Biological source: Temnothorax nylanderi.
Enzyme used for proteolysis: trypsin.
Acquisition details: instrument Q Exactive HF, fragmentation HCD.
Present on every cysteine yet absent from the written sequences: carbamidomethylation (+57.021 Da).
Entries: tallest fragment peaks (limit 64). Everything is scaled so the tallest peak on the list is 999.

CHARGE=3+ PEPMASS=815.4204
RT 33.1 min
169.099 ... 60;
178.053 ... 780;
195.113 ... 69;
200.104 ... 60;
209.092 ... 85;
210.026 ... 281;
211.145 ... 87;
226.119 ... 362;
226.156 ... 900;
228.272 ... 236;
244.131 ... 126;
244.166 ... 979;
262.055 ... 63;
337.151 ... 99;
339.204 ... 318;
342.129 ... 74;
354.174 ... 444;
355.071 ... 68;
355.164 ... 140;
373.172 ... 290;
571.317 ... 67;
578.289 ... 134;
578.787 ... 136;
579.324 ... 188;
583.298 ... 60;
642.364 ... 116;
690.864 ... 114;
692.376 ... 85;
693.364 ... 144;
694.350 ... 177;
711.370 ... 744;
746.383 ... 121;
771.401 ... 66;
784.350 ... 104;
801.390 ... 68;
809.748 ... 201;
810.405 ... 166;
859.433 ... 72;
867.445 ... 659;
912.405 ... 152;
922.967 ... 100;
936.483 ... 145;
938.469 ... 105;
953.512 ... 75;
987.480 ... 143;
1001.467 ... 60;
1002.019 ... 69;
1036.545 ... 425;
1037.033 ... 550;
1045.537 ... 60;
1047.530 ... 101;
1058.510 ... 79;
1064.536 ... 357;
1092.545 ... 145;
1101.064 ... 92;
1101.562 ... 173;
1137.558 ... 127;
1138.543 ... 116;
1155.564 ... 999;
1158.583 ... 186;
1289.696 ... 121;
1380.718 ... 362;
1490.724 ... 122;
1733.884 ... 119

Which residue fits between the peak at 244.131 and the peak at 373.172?
They sit 129.041 apart, and that matches glutamate (E) (residue mass 129.043).

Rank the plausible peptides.
1. KDEPLQPQQPKPASEEAQAQPK (confidence 0.99)

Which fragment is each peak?
m/z 169.099: internal PA
m/z 200.104: internal AQ
m/z 211.145: internal PL
m/z 226.119: b2-H2O+
m/z 226.156: y2-H2O+
m/z 244.131: b2+
m/z 244.166: y2+
m/z 339.204: internal PLQ
m/z 342.129: internal DEP
m/z 355.164: b3-H2O+
m/z 373.172: b3+
m/z 571.317: y5+
m/z 578.289: y11++
m/z 578.787: y11++ isotope
m/z 579.324: internal PQQPK
m/z 642.364: y6+
m/z 690.864: y13++
m/z 692.376: internal PLQPQQ
m/z 693.364: b6-H2O+
m/z 694.350: b6-NH3+
m/z 711.370: b6+
m/z 746.383: y14-NH3++
m/z 771.401: y7+
m/z 809.748: parent-NH3+++
m/z 810.405: y15-NH3++
m/z 867.445: y16++
m/z 922.967: y17-NH3++
m/z 936.483: b8+
m/z 987.480: y9+
m/z 1036.545: y19++
m/z 1037.033: b19++
m/z 1047.530: b9-NH3+
m/z 1058.510: y10+
m/z 1064.536: b9+
m/z 1092.545: b20-NH3++
m/z 1101.064: b20++
m/z 1101.562: b20++ isotope
m/z 1137.558: y11-H2O+
m/z 1138.543: y11-NH3+
m/z 1155.564: y11+
m/z 1158.583: y21++
m/z 1289.696: b11+
m/z 1380.718: y13+
m/z 1733.884: y16+

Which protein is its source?
Probable serine/threonine-protein kinase kinX (LOC112459079, A0A6J1QDG5, Temnothorax curvispinosus), residues 103 to 124 (shared; other genes: 1).

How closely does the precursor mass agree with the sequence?
m/z (calc) = 815.4187; error = +2.1 ppm.

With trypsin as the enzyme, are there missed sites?
1, on the C-terminal side of K1.

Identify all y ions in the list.
y2, y5, y6, y7, y9, y10, y11, y13, y16, y19 and y21.